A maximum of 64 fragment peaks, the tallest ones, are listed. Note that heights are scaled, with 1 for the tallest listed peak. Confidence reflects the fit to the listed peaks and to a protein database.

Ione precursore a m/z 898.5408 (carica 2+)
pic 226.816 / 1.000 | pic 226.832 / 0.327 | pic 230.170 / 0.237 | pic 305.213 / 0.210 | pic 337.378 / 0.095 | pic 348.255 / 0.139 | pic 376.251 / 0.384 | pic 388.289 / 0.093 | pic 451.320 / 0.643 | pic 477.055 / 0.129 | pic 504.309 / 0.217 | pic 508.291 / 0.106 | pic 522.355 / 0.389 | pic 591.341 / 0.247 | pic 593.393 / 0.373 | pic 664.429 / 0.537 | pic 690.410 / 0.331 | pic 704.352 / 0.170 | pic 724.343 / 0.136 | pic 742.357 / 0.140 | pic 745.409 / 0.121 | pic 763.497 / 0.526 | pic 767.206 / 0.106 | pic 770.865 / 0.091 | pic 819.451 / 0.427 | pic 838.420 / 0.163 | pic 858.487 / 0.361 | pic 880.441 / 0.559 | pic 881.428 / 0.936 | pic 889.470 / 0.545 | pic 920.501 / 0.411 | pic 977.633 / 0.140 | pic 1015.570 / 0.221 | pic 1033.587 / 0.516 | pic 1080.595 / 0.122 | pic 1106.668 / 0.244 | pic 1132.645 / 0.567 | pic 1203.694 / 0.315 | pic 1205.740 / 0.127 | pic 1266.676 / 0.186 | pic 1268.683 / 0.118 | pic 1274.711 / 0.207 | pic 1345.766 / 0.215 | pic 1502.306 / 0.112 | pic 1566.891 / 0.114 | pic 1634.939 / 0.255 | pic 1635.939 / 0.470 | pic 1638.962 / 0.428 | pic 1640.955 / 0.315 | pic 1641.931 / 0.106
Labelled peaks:
m/z 451.320: y1
m/z 522.355: y2
m/z 593.393: y3
m/z 664.429: y4
m/z 763.497: y5
m/z 977.633: y7
m/z 1106.668: y8
m/z 1205.740: y9
m/z 376.251: b1
m/z 504.309: b2
m/z 591.341: b3
m/z 690.410: b4
m/z 819.451: b5
m/z 920.501: b6
m/z 1033.587: b7
m/z 1132.645: b8
m/z 1203.694: b9
m/z 1274.711: b10
m/z 1345.766: b11
m/z 1015.570: b7-H2O
m/z 348.255: a1
m/z 305.213: cleaved tag
Proposed peptide: (+304.21)-AQSVETIVAAAK(+304.21) (confident)
Calculated mass: 1795.0700 Da; Precursor error: -1.7 ppm; Bonds covered: 11 of 11; Protein: Putative glycosyltransferase (Bd1696, Q6MMD9); Protein positions: 235-246; Protein's organism: Bdellovibrio bacteriovorus; Neutral mass: 1795.067 Da; Order taken from the database: none

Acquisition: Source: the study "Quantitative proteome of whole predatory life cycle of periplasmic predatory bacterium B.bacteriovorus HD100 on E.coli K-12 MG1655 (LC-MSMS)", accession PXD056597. The sample originates from Bdellovibrio bacteriovorus HD100. Sample conditions: strain: HD100 and K-12 MG1655; material: cell pellet; genotype: wild type; medium: Ca/HEPES buffer. Enzymatic digestion was performed using trypsin. Acquisition instrument: Orbitrap Fusion Lumos.